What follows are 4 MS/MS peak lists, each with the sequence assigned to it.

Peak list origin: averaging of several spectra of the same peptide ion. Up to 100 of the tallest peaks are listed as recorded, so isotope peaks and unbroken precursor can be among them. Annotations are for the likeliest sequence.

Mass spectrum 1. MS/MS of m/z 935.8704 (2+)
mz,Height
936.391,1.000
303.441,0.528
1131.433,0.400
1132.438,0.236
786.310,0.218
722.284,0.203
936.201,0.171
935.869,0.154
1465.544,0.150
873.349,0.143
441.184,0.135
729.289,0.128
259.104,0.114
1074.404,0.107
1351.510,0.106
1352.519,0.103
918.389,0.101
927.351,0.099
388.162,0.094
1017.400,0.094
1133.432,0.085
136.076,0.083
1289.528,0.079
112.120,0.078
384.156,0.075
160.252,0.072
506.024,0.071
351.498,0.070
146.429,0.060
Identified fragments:
m/z 136.076: immonium Y
m/z 259.104: b4+
m/z 384.156: y5+
m/z 388.162: b5-H2O+
m/z 441.184: y6+
m/z 722.284: b9-H2O+
m/z 729.289: y10+
m/z 786.310: y11+
m/z 873.349: y12+
m/z 927.351: prec-NH3++
m/z 935.869: prec++
m/z 1017.400: y14+
m/z 1074.404: y15+
m/z 1131.433: y16+
m/z 1132.438: y16+ iso1
m/z 1133.432: y16+ iso2
m/z 1351.510: y18+
m/z 1352.519: y18+ iso1
m/z 1465.544: y20+
Candidate sequences:
1) GGGSFGGGYGGGSSGGGSSGGGHGG (confidence 0.90)
Formula: C73H103N27O32

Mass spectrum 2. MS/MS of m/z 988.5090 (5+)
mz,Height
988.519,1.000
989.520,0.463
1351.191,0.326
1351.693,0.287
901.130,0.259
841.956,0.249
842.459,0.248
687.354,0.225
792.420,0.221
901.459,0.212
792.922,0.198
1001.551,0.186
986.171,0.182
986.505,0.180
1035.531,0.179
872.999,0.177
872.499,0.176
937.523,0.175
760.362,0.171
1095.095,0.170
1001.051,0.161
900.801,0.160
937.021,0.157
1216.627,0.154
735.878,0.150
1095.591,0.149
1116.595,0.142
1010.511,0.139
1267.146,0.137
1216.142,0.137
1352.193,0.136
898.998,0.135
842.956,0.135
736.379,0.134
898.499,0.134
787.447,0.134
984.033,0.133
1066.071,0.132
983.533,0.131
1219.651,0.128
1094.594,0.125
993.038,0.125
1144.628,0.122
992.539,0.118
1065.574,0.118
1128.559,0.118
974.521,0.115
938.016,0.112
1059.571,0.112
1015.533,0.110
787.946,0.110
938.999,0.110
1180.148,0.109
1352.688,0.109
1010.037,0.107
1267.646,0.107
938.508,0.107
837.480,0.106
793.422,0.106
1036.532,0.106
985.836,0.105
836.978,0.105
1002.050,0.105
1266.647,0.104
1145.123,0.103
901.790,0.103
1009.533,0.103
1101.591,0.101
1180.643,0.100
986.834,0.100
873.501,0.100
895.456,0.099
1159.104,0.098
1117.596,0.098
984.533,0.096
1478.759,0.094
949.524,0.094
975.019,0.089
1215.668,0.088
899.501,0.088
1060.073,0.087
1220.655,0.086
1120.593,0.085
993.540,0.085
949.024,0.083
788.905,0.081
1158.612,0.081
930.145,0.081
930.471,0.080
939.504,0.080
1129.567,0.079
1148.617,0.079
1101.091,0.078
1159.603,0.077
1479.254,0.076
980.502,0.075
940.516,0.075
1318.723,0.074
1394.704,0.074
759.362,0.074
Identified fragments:
m/z 687.354: y6+
m/z 735.878: b14++
m/z 736.379: b14++ iso1
m/z 787.447: y15++
m/z 787.946: y15++ iso1
m/z 792.420: b15++
m/z 792.922: b15++ iso1
m/z 793.422: b15++ iso2
m/z 836.978: y16++
m/z 837.480: y16++ iso1
m/z 841.956: b16++
m/z 842.459: b16++ iso1
m/z 842.956: b16++ iso2
m/z 872.499: y17++
m/z 872.999: y17++ iso1
m/z 873.501: y17++ iso2
m/z 898.499: b17++
m/z 898.998: b17++ iso1
m/z 899.501: b17++ iso2
m/z 900.801: y26+++
m/z 901.130: y26+++ iso1
m/z 901.459: y26+++ iso2
m/z 901.790: y26+++ iso3
m/z 937.021: y18++
m/z 937.523: y18++ iso1
m/z 938.016: y18++ iso2
m/z 938.508: y18++ iso3
m/z 949.024: b18++
m/z 949.524: b18++ iso1
m/z 983.533: b19-H2O++
m/z 984.033: b19-H2O++ iso1
m/z 984.533: b19-H2O++ iso2
m/z 985.836: y29+++
m/z 986.171: y29+++ iso1
m/z 986.505: y29+++ iso2
m/z 986.834: y29+++ iso3
m/z 988.519: prec^5
m/z 992.539: b19++
m/z 993.038: b19++ iso1
m/z 993.540: b19++ iso2
m/z 1001.051: y19++
m/z 1001.551: y19++ iso1
m/z 1002.050: y19++ iso2
m/z 1035.531: y9+
m/z 1036.532: y9+ iso1
m/z 1065.574: y20++
m/z 1066.071: y20++ iso1
m/z 1101.091: y21++
m/z 1101.591: y21++ iso1
m/z 1116.595: b10+
m/z 1117.596: b10+ iso1
m/z 1148.617: y10+
m/z 1158.612: y22++
m/z 1159.104: y22++ iso1
m/z 1159.603: y22++ iso2
m/z 1219.651: y11+
m/z 1220.655: y11+ iso1
m/z 1266.647: y24++
m/z 1267.146: y24++ iso1
m/z 1267.646: y24++ iso2
m/z 1318.723: y12+
Candidate sequences:
1) FKGLHGDLFTPAADLVLTSPASPATDDAEQEAVAALVALGYKPQEASR (confidence 0.99)
Formula: C220H345N57O72

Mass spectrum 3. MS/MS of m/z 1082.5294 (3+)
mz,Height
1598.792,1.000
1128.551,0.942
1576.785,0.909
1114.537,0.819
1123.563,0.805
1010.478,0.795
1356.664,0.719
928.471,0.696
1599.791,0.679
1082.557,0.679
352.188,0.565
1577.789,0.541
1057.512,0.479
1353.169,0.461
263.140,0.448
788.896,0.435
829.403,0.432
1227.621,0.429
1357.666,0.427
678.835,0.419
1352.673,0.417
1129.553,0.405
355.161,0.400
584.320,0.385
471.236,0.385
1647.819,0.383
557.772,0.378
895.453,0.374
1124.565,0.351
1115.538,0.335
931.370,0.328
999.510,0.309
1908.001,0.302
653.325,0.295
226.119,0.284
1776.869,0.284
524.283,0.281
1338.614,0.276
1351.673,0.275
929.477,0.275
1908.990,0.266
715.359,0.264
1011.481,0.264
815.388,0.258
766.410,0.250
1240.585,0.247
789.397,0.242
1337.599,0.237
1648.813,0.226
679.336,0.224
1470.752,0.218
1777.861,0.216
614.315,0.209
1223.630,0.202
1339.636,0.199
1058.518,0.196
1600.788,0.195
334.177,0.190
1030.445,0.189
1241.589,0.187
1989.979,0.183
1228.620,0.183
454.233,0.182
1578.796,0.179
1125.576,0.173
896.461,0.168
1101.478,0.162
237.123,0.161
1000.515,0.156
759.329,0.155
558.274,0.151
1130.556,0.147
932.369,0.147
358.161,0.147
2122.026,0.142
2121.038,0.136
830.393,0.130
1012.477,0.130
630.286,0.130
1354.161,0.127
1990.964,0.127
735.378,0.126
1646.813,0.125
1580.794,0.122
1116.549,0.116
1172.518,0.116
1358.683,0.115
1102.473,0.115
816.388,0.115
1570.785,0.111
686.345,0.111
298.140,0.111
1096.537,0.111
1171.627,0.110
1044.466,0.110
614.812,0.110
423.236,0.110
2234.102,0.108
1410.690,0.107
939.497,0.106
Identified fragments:
m/z 237.123: y2+
m/z 298.140: internal PAE
m/z 358.161: internal DIE
m/z 557.772: b10++
m/z 558.274: b10++ iso1
m/z 614.315: b11++
m/z 614.812: b11++ iso1
m/z 678.835: b12++
m/z 679.336: b12++ iso1
m/z 686.345: b6+
m/z 735.378: b13++
m/z 815.388: b7+
m/z 816.388: b7+ iso1
m/z 928.471: b8+
m/z 929.477: b8+ iso1
m/z 999.510: b9+
m/z 1000.515: b9+ iso1
m/z 1096.537: b10-H2O+
m/z 1114.537: b10+
m/z 1115.538: b10+ iso1
m/z 1116.549: b10+ iso2
m/z 1227.621: b11+
m/z 1228.620: b11+ iso1
m/z 1339.636: b12-NH3+
m/z 1356.664: b12+
m/z 1357.666: b12+ iso1
m/z 1358.683: b12+ iso2
m/z 1570.785: a14+
m/z 1580.794: b14-H2O+
m/z 1598.792: b14+
m/z 1599.791: b14+ iso1
m/z 1600.788: b14+ iso2
m/z 1908.001: b17+
m/z 1908.990: b17+ iso1
Candidate sequences:
1) ETGRELELADIEIEPVLPAEFN(deam)AEGDVAAF (confidence 0.90)
Formula: C144H221N33O52

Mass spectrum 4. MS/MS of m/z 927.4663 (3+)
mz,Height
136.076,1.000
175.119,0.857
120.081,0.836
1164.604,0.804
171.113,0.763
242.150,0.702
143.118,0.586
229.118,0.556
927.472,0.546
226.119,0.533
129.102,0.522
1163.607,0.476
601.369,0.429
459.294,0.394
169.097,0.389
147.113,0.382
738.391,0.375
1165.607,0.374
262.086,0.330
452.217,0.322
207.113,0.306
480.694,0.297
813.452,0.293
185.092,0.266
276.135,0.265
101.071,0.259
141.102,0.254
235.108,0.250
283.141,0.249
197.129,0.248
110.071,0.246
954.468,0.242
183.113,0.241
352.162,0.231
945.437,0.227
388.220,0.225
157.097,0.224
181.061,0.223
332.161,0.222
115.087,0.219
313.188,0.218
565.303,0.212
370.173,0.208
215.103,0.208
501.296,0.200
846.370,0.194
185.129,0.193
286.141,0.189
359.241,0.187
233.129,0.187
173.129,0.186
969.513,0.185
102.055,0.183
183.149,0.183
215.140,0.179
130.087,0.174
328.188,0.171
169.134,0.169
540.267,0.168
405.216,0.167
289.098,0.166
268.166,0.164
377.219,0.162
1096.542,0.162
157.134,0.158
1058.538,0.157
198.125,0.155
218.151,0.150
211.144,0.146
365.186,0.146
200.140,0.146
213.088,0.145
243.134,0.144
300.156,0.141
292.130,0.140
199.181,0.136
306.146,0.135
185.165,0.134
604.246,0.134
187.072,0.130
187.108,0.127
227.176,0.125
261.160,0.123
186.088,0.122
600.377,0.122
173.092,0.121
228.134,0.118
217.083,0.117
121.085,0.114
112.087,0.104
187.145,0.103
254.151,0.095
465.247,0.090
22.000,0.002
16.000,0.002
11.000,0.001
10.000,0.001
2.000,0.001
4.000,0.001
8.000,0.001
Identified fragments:
m/z 101.071: immonium Q
m/z 102.055: a1+
m/z 129.102: y1-H2O+
m/z 130.087: y1-NH3+
m/z 136.076: immonium Y
m/z 147.113: y1+
m/z 200.140: y2-H2O+
m/z 218.151: y2+
m/z 229.118: b2+
m/z 365.186: y3+
m/z 388.220: y4-CH4SO+
m/z 405.216: y7-H2O++
m/z 452.217: y4+
m/z 540.267: b5-H2O+
m/z 565.303: y5+
m/z 600.377: y6-CH4SO+
m/z 846.370: b7+
m/z 927.472: prec+++
m/z 945.437: b8+
m/z 969.513: y9+
Candidate sequences:
1) EVLDTC(cam)QVIAEAPQGSIAAYVISM(ox)AK (confidence 0.90)
Formula: C120H198N30O41S2

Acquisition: Taxonomy: Escherichia coli. Peptides were fragmented with HCD.